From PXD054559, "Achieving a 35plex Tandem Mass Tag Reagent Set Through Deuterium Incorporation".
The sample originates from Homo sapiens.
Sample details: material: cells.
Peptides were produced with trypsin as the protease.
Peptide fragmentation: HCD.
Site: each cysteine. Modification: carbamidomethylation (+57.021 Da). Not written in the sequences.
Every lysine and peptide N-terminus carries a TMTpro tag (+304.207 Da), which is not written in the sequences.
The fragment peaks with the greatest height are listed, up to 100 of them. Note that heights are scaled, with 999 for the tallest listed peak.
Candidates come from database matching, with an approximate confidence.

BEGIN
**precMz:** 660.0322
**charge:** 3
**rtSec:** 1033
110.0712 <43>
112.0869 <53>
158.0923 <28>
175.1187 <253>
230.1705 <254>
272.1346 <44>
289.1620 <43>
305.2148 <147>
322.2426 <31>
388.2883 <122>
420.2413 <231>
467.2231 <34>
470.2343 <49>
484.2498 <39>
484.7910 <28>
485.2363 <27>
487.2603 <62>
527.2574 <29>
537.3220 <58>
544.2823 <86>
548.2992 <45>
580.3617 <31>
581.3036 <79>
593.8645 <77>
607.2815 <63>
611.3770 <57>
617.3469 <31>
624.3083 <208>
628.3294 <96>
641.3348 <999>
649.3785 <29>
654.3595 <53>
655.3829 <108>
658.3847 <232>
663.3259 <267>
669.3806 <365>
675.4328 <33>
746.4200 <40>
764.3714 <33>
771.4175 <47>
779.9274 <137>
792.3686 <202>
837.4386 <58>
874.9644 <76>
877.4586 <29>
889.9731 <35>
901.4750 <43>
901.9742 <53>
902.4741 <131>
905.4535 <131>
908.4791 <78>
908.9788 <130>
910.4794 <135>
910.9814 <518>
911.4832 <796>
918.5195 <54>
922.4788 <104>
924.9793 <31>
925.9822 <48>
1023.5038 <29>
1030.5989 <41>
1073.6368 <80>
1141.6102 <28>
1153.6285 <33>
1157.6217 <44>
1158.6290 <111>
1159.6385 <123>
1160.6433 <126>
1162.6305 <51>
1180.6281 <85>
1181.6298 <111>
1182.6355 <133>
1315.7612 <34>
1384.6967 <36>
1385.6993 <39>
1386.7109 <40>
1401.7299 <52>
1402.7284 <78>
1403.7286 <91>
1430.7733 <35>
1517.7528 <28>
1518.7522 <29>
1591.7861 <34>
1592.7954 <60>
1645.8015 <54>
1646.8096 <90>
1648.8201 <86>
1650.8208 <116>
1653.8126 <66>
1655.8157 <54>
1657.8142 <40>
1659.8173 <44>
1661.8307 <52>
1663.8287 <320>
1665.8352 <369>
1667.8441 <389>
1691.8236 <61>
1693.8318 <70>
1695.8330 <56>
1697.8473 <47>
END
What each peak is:
mz,ion
175.12,y1
289.16,y2
487.26,y4
544.28,y5
641.33,y6
1073.64,y7
537.32,y7(2+)
593.86,y8(2+)
1315.76,y9
658.38,y9(2+)
779.93,y11(2+)
420.24,b1
548.30,b2
663.33,b3
792.37,b4
905.45,b5
669.38,b6(2+)
746.42,b8(2+)
158.09,y1-17
272.13,y2-17
470.23,y4-17
527.26,y5-17
624.31,y6-17
649.38,y9-18(2+)
771.42,y11-17(2+)
764.37,a4
877.46,a5
654.36,precursor-17(3+)
467.22,PGPTN internal
675.43,ELK internal
112.09,Imm-R-17
305.21,cleaved tag
Best hit: DQDELKPGPTNR
Match confidence: high, 99%
Modifications: only the fixed ones | Calculated mass: 1977.0776 Da | Cleavages seen: 10 of 11 | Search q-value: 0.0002 | From protein: Scaffold attachment factor B2 (SAFB2, Q14151) | Residues: 546-557 | Order not fixed by the main ion series: P9-T10